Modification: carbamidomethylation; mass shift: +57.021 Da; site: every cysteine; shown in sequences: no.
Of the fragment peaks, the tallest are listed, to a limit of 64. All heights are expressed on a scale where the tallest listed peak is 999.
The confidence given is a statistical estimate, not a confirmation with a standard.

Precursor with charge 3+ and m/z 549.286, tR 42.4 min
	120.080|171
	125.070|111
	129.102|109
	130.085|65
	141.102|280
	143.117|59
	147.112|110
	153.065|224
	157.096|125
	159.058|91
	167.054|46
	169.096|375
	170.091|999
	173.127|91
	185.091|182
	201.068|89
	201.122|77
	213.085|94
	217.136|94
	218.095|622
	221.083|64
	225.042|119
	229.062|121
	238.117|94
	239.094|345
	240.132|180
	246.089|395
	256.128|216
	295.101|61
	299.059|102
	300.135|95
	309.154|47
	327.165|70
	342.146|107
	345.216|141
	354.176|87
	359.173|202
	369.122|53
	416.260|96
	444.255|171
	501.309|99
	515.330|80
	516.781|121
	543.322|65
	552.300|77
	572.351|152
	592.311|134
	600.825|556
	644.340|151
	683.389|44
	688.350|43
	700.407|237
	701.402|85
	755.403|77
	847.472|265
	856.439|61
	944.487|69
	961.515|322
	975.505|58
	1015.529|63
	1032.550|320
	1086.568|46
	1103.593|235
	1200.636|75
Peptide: NMLSPAANFQARPTK, very high, 99%
PTMs: none
Chemical formula: C71H116N22O21S
Monoisotopic mass: 1644.8406 Da
Backbone bonds with an ion: 12 of 14
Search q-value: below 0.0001
Species: Nitrospira moscoviensis
Measured neutral mass: 1644.836 Da
Stretches of unproven order: N1-M2, P13-T14
What each peak is:
	120.080|171 [Imm-F]
	125.070|111 [none]
	129.102|109 [y1-18]
	130.085|65 [y1-17]
	141.102|280 [int. PA-28]
	143.117|59 [none]
	147.112|110 [y1]
	153.065|224 [none]
	157.096|125 [int. SP-28]
	159.058|91 [none]
	167.054|46 [none]
	169.096|375 [int. PA]
	170.091|999 [none]
	173.127|91 [int. LS-28]
	185.091|182 [int. SP]
	201.068|89 [none]
	201.122|77 [int. LS]
	213.085|94 [none]
	217.136|94 [none]
	218.095|622 [a2]
	221.083|64 [none]
	225.042|119 [none]
	229.062|121 [b2-17]
	238.117|94 [int. SPA-18]
	239.094|345 [none]
	240.132|180 [int. PAA]
	246.089|395 [b2]
	256.128|216 [int. SPA]
	295.101|61 [none]
	299.059|102 [none]
	300.135|95 [none]
	309.154|47 [none]
	327.165|70 [int. SPAA]
	342.146|107 [b3-17]
	345.216|141 [y3]
	354.176|87 [int. PAAN]
	359.173|202 [b3]
	369.122|53 [none]
	416.260|96 [none]
	444.255|171 [none]
	501.309|99 [y4]
	515.330|80 [none]
	516.781|121 [y9^2+]
	543.322|65 [none]
	552.300|77 [y10^2+]
	572.351|152 [y5]
	592.311|134 [y11-17^2+]
	600.825|556 [y11^2+]
	644.340|151 [y12^2+]
	683.389|44 [y6-17]
	688.350|43 [none]
	700.407|237 [y6]
	701.402|85 [none]
	755.403|77 [none]
	847.472|265 [y7]
	856.439|61 [none]
	944.487|69 [y8-17]
	961.515|322 [y8]
	975.505|58 [none]
	1015.529|63 [y9-17]
	1032.550|320 [y9]
	1086.568|46 [y10-17]
	1103.593|235 [y10]
	1200.636|75 [y11]

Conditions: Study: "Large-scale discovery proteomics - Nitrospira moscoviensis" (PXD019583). Sampled organism(s): Nitrospira moscoviensis. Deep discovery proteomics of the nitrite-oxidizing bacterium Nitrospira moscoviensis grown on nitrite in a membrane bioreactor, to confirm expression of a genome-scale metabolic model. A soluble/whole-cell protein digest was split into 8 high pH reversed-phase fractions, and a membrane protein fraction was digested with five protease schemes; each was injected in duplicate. Sample conditions: run type: fraction series; strain: M-1; genome: NZ_CP011801.1; material: cells; medium: NOB mineral salts medium with nitrite; setting: membrane bioreactor, steady state; extract: soluble protein fraction, high pH reversed-phase fractionated; fraction: high pH fraction 6. The proteins were cleaved with trypsin. Spectra from Q Exactive.